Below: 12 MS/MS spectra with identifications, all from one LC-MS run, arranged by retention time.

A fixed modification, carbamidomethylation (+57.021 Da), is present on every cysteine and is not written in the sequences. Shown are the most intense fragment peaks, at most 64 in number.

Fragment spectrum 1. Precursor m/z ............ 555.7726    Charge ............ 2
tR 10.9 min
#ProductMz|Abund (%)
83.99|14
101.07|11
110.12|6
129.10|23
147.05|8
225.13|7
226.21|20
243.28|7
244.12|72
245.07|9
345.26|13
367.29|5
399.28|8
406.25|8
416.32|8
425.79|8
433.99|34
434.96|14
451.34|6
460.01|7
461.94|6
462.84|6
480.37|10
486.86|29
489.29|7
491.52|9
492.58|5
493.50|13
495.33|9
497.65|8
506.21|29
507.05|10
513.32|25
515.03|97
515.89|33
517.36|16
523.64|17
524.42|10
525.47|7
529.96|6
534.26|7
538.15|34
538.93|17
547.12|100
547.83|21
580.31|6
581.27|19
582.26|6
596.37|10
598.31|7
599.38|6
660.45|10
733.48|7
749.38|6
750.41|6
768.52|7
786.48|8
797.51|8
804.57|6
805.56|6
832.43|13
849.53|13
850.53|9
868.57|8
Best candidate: QNAHM[Oxidation]PATPK - 99%
Cleavages seen: 8 of 9; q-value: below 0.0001; Organism: Toxoplasma gondii
Peak annotations: 101.07: a1; 110.12: imm(H); 129.10: y1-H2O; 147.05: y1; 225.13: b2-H2O; 226.21: y2-H2O or b2-NH3; 243.28: b2; 244.12: y2; 345.26: y3; 416.32: y4; 451.34: b4; 495.33: y5-H2O; 513.32: y5; 547.12: precursor-H2O(2+); 580.31: b5-H2O; 581.27: b5-NH3; 582.26: b5-NH3 iso1; 598.31: b5; 660.45: y6; 749.38: b7-NH3; 797.51: y7; 849.53: b8-H2O; 850.53: b8-H2O iso1; 868.57: y8

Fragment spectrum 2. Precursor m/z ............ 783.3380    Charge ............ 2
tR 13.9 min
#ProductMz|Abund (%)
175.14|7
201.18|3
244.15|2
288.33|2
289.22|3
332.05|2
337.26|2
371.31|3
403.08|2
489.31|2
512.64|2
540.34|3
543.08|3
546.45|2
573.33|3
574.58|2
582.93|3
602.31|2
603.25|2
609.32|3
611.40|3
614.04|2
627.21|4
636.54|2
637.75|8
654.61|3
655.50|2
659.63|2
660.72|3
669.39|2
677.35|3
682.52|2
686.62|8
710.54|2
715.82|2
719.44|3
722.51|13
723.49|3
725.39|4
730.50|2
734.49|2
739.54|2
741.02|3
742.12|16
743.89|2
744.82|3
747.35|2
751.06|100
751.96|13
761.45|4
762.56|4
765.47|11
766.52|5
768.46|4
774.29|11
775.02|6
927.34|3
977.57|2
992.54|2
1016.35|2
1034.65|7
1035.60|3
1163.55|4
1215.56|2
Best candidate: SDEAEGSESQASVGGR - 99%
Cleavages seen: 7 of 15; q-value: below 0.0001; Organism: Toxoplasma gondii
Peak annotations: 289.22: y3; 332.05: b3; 371.31: y4-NH3; 403.08: b4; 546.45: y6; 761.45: y8; 774.29: precursor-H2O(2+); 977.57: y10; 1034.65: y11; 1035.60: y11 iso1; 1163.55: y12

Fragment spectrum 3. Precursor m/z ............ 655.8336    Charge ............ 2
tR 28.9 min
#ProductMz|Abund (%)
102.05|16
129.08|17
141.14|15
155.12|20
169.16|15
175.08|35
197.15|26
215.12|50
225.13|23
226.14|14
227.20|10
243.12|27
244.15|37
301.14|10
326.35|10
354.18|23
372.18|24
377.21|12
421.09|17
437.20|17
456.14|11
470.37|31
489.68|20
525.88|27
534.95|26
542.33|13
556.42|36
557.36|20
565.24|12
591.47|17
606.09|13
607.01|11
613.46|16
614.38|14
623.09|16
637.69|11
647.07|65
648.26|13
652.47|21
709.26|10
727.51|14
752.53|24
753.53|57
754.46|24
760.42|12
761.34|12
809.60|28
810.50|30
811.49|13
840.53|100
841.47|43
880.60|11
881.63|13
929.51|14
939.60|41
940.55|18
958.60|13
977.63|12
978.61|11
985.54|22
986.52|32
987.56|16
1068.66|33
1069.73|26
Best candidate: ELEVSTSKFDR - 99%
Cleavages seen: 9 of 10; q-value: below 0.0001; Organism: Toxoplasma gondii
Peak annotations: 102.05: a1; 175.08: y1; 215.12: a2; 225.13: b2-H2O; 243.12: b2; 354.18: b3-H2O; 372.18: b3; 421.09: y7(2+); 437.20: y3; 470.37: y8(2+); 534.95: y9(2+); 565.24: y4; 591.47: y10(2+); 647.07: precursor-H2O(2+); 652.47: y5; 753.53: y6; 754.46: y6 iso1; 840.53: y7; 841.47: y7 iso1; 939.60: y8; 940.55: y8 iso1; 1068.66: y9; 1069.73: y9 iso1

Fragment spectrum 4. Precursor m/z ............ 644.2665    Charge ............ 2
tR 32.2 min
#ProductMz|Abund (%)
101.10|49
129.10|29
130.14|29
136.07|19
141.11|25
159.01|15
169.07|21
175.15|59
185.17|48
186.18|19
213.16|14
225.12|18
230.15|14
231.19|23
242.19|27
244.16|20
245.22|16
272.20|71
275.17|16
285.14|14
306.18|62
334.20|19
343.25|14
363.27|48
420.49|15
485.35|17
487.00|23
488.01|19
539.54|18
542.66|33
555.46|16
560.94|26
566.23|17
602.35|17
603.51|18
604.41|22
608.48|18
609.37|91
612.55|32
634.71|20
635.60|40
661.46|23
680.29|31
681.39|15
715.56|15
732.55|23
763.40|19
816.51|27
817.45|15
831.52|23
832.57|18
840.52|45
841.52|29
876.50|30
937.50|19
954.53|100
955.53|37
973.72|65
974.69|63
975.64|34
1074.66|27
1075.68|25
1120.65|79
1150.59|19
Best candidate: M[Oxidation]WNCNEYVR - 99%
Cleavages seen: 5 of 8; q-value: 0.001; Organism: Toxoplasma gondii
Peak annotations: 136.07: imm(Y); 159.01: imm(W); 175.15: y1; 306.18: a2; 334.20: b2; 566.23: y4; 635.60: precursor-H2O(2+); 680.29: y5; 681.39: y5 iso1; 840.52: y6; 841.52: y6 iso1; 937.50: y7-NH3; 954.53: y7; 955.53: y7 iso1

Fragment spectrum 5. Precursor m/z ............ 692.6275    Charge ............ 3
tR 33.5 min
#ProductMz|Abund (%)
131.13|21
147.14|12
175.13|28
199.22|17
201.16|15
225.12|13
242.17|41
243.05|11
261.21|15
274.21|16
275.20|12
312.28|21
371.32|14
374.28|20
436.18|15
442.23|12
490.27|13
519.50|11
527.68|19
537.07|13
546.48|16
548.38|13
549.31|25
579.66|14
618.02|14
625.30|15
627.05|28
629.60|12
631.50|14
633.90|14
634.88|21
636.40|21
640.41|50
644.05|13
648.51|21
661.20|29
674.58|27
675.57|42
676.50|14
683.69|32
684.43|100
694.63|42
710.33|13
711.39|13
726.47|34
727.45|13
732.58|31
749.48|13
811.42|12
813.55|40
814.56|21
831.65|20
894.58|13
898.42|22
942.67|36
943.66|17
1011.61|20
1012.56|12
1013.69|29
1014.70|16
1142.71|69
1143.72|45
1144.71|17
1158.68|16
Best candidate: DSSTDTTDSGSSGETVICTR - 90%
Cleavages seen: 6 of 19; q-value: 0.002; Organism: Toxoplasma gondii
Peak annotations: 175.13: y1; 436.18: y3; 527.68: b11(2+); 549.31: y4; 648.51: y5; 726.47: y14-H2O(2+); 749.48: y6; 942.67: b19-H2O(2+)

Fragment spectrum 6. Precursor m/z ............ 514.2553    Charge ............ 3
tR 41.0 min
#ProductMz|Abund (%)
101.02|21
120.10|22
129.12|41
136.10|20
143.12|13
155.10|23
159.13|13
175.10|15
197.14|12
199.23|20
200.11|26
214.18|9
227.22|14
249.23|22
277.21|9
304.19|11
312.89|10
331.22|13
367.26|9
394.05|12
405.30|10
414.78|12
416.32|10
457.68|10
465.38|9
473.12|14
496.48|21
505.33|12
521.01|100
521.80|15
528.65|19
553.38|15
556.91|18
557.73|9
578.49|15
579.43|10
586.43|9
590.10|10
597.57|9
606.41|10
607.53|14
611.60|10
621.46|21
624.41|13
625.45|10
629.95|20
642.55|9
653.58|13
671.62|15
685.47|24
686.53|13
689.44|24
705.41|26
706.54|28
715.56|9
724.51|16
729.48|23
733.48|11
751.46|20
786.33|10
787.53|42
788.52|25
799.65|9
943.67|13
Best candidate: GAAADDPGVYAHLAGR - 99%
Cleavages seen: 10 of 15; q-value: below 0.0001; Organism: Toxoplasma gondii
Peak annotations: 129.12: b2; 136.10: imm(Y); 175.10: y1; 200.11: b3; 214.18: y2-H2O; 312.89: y6(2+); 416.32: y4; 521.01: y10(2+); 553.38: y5; 578.49: y11(2+); 606.41: y6-H2O; 624.41: y6; 671.62: y13(2+); 787.53: y7; 788.52: y7 iso1; 943.67: y9

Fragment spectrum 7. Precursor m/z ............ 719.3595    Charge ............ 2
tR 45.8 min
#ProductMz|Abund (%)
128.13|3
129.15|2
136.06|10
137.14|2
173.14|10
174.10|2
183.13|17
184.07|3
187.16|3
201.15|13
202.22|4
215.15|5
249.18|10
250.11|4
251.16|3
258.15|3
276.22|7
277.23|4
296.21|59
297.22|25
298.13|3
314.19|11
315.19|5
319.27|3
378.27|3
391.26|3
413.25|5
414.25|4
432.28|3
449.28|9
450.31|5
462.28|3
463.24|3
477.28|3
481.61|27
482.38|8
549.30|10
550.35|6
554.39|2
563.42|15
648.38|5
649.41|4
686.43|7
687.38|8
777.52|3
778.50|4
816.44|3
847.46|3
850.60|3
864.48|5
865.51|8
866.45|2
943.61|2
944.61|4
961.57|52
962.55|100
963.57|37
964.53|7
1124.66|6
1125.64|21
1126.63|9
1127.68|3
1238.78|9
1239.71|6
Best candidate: VTLYPSEVSADEK - 99%
Cleavages seen: 10 of 12; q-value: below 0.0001; Organism: Toxoplasma gondii
Peak annotations: 136.06: imm(Y); 173.14: a2; 183.13: b2-H2O; 201.15: b2; 258.15: y2-H2O; 276.22: y2; 296.21: b3-H2O; 314.19: b3; 391.26: y3; 449.28: a4; 462.28: y4; 477.28: b4; 481.61: y9(2+); 549.30: y5; 648.38: y6; 777.52: y7; 847.46: y8-NH3; 864.48: y8; 961.57: y9; 1124.66: y10

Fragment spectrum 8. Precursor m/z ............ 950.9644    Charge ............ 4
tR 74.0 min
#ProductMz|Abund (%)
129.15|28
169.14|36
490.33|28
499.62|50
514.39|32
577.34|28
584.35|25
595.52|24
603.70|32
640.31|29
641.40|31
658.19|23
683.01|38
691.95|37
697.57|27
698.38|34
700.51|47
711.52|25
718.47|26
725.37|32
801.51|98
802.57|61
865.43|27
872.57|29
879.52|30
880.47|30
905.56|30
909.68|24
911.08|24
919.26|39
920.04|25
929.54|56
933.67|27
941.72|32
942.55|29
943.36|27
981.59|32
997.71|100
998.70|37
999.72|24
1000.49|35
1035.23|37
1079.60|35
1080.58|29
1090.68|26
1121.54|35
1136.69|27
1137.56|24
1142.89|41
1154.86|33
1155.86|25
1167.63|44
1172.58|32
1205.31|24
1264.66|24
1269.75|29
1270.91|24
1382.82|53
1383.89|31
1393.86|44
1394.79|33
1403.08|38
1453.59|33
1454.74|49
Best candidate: NRTECAFAEGQEVELEEKPLPSDSSPVTSVELPR - 90%
Cleavages seen: 10 of 33; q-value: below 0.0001; Organism: Toxoplasma gondii
Peak annotations: 499.62: y9(2+); 514.39: y4; 595.52: y5-H2O; 697.57: b12(2+); 700.51: y6; 801.51: y7; 802.57: y7 iso1; 879.52: b7; 997.71: y9; 998.70: y9 iso1; 1079.60: b9; 1080.58: b9 iso1; 1090.68: y20(2+); 1136.69: b10; 1137.56: b10 iso1; 1264.66: b11; 1393.86: b25-H2O(2+) or b12; 1403.08: b25(2+)

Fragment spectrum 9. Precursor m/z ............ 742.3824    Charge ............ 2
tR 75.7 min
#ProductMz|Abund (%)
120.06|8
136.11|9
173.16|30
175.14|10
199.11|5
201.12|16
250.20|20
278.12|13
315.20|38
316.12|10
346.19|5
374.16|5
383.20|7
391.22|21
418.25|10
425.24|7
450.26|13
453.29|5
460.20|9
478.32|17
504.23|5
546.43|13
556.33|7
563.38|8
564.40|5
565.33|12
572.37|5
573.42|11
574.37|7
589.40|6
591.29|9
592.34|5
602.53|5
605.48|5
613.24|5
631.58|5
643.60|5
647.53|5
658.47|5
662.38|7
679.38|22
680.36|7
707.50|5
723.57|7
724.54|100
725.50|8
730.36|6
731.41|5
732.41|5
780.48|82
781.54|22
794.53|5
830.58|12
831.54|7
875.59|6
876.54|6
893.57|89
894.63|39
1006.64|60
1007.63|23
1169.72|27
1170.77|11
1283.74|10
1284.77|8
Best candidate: SLNYLLTNFNER - 99%
Cleavages seen: 9 of 11; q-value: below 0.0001; Organism: Toxoplasma gondii
Peak annotations: 120.06: imm(F); 136.11: imm(Y); 173.16: a2; 175.14: y1; 201.12: b2; 315.20: b3; 418.25: y3; 450.26: a4; 460.20: b4-H2O; 478.32: b4; 563.38: a5; 565.33: y4; 573.42: b5-H2O; 591.29: b5; 662.38: y5-NH3; 679.38: y5; 680.36: y5 iso1; 780.48: y6; 781.54: y6 iso1; 875.59: y7-H2O; 876.54: y7-NH3; 893.57: y7; 894.63: y7 iso1; 1006.64: y8; 1007.63: y8 iso1; 1169.72: y9; 1170.77: y9 iso1; 1283.74: y10; 1284.77: y10 iso1

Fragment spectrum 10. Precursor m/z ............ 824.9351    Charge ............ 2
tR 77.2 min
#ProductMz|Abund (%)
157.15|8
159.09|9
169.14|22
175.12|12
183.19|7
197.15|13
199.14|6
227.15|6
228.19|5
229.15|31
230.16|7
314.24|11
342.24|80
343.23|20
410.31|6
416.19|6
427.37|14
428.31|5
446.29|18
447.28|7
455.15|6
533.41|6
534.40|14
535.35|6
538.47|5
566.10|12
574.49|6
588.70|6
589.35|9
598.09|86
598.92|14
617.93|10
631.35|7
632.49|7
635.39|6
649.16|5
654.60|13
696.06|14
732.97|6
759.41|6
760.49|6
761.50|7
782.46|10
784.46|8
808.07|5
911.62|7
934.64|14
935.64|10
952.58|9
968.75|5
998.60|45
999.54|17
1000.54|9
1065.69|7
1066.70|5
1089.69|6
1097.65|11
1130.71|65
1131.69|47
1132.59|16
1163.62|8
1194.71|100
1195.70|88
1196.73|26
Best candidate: LDLLPVSEM[Oxidation]TPVYR - 99%
Cleavages seen: 9 of 13; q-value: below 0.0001; Organism: Toxoplasma gondii
Peak annotations: 157.15: y1-H2O; 175.12: y1; 229.15: b2; 314.24: a3; 342.24: b3; 427.37: a4; 534.40: y4 or b5-H2O; 598.09: y10(2+); 635.39: y5; 654.60: y11(2+); 782.46: y6; 911.62: y7; 998.60: y8; 999.54: y8 iso1; 1097.65: y9; 1194.71: y10; 1195.70: y10 iso1

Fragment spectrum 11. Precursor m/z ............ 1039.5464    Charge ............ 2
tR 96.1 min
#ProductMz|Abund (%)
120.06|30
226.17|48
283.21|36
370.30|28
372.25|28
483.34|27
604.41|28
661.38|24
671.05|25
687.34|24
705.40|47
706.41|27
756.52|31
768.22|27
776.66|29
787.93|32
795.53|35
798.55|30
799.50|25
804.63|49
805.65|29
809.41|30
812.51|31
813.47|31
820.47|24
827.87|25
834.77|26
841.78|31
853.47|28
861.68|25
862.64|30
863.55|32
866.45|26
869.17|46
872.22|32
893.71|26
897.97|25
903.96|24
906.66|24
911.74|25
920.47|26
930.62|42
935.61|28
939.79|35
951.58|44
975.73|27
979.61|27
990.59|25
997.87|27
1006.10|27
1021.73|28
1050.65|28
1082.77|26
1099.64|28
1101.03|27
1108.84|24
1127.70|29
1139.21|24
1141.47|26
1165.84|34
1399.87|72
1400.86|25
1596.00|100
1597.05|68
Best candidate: LSGPQPVSFDVFVTNLETK - 99%
Cleavages seen: 10 of 18; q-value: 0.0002; Organism: Toxoplasma gondii
Peak annotations: 120.06: imm(F); 483.34: b5; 604.41: y5; 661.38: b7-H2O; 705.40: y6; 706.41: y6 iso1; 798.55: y14(2+); 804.63: y7; 805.65: y7 iso1; 862.64: y15(2+); 939.79: y17(2+); 951.58: y8; 1050.65: y9; 1127.70: b11; 1165.84: y10; 1399.87: y12; 1400.86: y12 iso1; 1596.00: y14; 1597.05: y14 iso1

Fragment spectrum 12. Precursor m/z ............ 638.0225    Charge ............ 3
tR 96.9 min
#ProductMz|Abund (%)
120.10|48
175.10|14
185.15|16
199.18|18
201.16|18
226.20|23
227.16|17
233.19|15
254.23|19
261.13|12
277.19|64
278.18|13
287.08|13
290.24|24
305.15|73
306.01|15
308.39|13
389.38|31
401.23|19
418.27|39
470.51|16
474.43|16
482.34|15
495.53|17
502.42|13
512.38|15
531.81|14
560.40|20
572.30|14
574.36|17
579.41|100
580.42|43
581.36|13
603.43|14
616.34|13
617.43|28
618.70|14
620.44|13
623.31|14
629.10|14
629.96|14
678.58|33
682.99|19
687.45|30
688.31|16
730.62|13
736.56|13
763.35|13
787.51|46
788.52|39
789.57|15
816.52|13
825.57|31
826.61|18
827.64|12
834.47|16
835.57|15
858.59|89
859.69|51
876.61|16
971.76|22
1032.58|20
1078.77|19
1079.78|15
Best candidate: M[Oxidation]QLVQAFPGVFVPPIPR - 98%
Cleavages seen: 9 of 16; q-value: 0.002; Organism: Toxoplasma gondii
Peak annotations: 175.10: y1; 254.23: y2-H2O; 290.24: y5(2+); 389.38: b3; 482.34: y4; 579.41: y5; 580.42: y5 iso1; 616.34: b5; 678.58: y6; 687.45: b6; 688.31: b6 iso1; 816.52: b7-H2O; 825.57: y7; 826.61: y7 iso1; 834.47: b7; 1078.77: y10; 1079.78: y10 iso1

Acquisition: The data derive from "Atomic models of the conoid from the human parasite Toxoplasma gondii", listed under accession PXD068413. The sample is from Toxoplasma gondii. For digestion, trypsin was used. What were the spectra measured on? Orbitrap Eclipse. Fragments were measured at unit resolution, so match them within 0.5 m/z.